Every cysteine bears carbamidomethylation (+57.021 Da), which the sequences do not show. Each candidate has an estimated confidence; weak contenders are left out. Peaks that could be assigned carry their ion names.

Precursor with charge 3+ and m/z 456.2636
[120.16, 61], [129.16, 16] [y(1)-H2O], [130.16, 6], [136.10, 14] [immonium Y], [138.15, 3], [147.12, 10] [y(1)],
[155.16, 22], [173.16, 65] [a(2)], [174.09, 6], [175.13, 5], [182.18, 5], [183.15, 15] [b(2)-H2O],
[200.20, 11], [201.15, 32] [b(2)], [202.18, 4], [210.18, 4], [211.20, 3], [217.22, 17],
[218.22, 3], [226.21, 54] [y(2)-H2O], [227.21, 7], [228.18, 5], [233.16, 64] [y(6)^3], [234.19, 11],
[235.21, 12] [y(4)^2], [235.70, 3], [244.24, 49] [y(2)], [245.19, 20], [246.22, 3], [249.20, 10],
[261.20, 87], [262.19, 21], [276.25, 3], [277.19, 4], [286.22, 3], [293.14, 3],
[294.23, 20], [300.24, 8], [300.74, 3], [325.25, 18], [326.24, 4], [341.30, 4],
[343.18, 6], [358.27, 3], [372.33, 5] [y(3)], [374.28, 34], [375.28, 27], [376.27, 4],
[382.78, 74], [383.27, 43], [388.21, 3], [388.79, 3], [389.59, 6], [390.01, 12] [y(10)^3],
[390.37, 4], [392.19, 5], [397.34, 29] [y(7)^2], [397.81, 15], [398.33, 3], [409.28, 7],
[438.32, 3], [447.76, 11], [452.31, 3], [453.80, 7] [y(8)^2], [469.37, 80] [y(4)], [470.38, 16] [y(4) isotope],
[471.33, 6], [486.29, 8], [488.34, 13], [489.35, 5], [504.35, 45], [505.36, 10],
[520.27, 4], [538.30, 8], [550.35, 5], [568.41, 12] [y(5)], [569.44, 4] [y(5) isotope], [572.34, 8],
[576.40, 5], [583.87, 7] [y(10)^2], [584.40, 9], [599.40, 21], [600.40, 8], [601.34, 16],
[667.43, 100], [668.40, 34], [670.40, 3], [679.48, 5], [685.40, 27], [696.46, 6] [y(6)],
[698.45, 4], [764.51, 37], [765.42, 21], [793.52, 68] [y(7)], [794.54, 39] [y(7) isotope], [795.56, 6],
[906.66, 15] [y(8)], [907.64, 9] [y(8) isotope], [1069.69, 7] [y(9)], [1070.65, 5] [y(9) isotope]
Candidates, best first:
1. AEPYLPQVPKPK [very strong]
PTMs: none | Formula: C65H103N15O17 | Intensity explained: 38% | From protein: Protein translocase subunit SecY (secY, A9A599) | Residues: 17-28 | Residues whose order the peaks leave open: A1-E2

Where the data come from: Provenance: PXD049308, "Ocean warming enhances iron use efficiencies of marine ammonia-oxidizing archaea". The analysed material came from Nitrosopumilus maritimus SCM1. Recorded for this sample: strain: SCM1; material: whole cells; medium: trace metal clean medium with 1 mM ammonia. The proteins were cleaved with trypsin. Acquisition was done on Orbitrap Fusion. MS2 resolution: low (0.5 m/z tolerance).